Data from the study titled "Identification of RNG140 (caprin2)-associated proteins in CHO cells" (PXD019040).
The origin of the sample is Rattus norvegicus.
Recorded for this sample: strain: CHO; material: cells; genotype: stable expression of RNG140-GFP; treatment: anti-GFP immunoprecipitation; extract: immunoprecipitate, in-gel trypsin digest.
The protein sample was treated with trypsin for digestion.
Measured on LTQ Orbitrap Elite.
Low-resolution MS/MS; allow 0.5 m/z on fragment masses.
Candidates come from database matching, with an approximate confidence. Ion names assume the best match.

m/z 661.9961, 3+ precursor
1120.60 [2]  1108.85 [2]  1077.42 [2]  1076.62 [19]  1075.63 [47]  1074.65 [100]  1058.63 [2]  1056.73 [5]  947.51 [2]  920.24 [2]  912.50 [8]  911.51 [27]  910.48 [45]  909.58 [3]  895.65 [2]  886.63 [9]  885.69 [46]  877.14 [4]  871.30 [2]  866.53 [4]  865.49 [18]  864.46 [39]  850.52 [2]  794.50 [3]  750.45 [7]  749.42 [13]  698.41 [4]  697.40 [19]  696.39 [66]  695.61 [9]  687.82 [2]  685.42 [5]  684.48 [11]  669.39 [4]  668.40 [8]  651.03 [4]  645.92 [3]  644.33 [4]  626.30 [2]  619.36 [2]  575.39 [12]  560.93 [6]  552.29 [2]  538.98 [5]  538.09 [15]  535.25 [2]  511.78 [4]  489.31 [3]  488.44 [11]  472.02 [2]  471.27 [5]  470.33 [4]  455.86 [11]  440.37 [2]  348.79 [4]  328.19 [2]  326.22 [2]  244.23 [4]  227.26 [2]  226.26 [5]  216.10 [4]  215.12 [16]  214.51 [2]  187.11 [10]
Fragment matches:
244.23: y2 +PK
488.44: y4 +PF
575.39: y5 +S
749.42: y7 +SS
864.46: y8 +D
1074.65: y10 +PI
538.09: y10++
651.03: y12++ +PQ[+0.9840]
885.69: y16++
215.12: b2 +DV
440.37: b4 +PK
684.48: b6 +PM[+15.9949]
910.48: b8 +PQ[+0.9840]
455.86: b8++
1120.60: b10 +PI
560.93: b10++
226.26: y2-H2O
470.33: y4-H2O
471.27: y4-NH3
644.33: y6-H2O
696.39: b13-H2O++
187.11: a2
685.42: b6 isotope
750.45: y7 isotope
865.49: y8 isotope
911.51: b8 isotope
1075.63: y10 isotope
Best match: DVPKPM[+15.9949]PQ[+0.9840]PIDSSSPFPK - 0.90
Modified residues: oxidation on M6 and deamidation on Q8
Neutral mass: 1982.966 Da